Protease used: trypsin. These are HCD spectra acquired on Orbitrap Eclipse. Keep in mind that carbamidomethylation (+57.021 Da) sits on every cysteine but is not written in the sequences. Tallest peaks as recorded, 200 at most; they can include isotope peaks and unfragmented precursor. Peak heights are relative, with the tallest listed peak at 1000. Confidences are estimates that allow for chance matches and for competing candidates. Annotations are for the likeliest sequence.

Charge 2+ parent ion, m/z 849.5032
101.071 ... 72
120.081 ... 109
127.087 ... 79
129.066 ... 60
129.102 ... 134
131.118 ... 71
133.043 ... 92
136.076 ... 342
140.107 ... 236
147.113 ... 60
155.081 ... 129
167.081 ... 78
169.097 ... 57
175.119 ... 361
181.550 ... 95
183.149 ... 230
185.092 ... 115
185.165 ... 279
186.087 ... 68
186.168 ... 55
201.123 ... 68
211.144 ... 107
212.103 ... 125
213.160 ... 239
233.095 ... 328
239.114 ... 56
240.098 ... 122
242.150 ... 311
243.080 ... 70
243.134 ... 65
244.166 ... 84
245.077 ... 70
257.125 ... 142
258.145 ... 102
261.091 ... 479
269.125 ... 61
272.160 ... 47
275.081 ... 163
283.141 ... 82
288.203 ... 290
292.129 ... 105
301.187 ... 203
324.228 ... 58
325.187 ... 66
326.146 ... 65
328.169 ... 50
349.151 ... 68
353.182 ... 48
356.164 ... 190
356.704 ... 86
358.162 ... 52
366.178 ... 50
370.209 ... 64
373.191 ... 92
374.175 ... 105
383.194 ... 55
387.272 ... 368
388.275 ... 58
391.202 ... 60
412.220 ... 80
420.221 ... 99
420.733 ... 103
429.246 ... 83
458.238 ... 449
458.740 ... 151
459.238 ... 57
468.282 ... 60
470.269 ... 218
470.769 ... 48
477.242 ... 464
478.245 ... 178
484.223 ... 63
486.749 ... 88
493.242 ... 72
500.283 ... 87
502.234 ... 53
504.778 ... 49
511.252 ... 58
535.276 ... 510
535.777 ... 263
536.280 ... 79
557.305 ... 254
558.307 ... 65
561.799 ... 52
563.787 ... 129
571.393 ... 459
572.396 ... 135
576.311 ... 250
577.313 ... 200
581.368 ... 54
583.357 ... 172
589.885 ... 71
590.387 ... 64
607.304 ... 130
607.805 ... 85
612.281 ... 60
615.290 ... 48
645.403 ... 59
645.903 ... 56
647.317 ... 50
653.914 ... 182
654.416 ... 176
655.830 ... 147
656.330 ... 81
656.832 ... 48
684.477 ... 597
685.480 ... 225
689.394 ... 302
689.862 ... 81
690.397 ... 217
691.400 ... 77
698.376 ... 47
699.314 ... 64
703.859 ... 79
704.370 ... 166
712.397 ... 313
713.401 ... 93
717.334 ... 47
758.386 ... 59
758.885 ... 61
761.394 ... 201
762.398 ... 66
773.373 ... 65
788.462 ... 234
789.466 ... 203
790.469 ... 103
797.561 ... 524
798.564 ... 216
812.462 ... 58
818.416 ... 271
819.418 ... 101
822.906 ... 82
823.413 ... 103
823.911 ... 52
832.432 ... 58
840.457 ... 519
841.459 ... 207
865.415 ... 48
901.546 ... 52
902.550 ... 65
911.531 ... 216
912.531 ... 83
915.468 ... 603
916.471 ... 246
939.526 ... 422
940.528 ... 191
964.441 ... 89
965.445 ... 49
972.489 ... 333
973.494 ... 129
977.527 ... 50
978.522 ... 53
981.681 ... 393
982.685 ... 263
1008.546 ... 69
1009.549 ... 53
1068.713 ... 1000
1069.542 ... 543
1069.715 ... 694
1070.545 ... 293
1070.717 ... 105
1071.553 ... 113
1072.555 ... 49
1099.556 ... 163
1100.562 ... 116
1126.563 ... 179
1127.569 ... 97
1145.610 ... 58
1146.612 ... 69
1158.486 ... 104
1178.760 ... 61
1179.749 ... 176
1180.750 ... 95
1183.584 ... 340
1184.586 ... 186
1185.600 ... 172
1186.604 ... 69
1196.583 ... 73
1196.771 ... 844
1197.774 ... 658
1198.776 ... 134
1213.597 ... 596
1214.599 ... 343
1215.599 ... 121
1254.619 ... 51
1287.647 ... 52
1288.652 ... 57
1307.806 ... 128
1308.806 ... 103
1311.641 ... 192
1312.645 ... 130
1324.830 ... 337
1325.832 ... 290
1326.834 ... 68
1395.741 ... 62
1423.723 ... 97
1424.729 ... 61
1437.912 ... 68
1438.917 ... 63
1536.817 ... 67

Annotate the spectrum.
175.12	y1 +R
288.20	y2 +I
387.27	y3 +V
571.39	y4 +K(prop)
684.48	y5 +L
797.56	y6 +I
981.68	y7 +K(prop)
1068.71	y8 +S
1196.77	y9 +Q
1324.83	y10 +Q
1437.91	y11 +L
261.09	b2 +EM
374.18	b3 +L
502.23	b4 +Q
1178.76	y9-18
1179.75	y9-17
589.89	y9-18^2
1307.81	y10-17
653.91	y10-18^2
243.08	b2-18
356.16	b3-18
484.22	b4-18
612.28	b5-18
699.31	b6-18
233.10	a2
370.21	int LQQ
373.19	int MLQ
101.07	imm(Q)
388.28	y3 13C
572.40	y4 13C
590.39	y9-18^2 13C
654.42	y10-18^2 13C
685.48	y5 13C
798.56	y6 13C
982.69	y7 13C
1069.72	y8 13C
1070.72	y8 13C2
1180.75	y9-17 13C
1197.77	y9 13C
1198.78	y9 13C2
1308.81	y10-17 13C
1325.83	y10 13C
1326.83	y10 13C2
1438.92	y11 13C

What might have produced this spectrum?
EMLQQSK(prop)ILK(prop)VIR
Reliability: 90%
Not ruled out: none

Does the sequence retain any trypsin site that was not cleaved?
No missed sites.

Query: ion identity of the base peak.
m/z 1068.713 is due to y8, that is, the last 8 residues (SKILKVIR), charge 1+.

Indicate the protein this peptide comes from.
Heat shock protein HSP 90-alpha (HSP90AA1, P07900, Homo sapiens), residues 401 to 413; the same sequence is also encoded elsewhere (other genes: 1).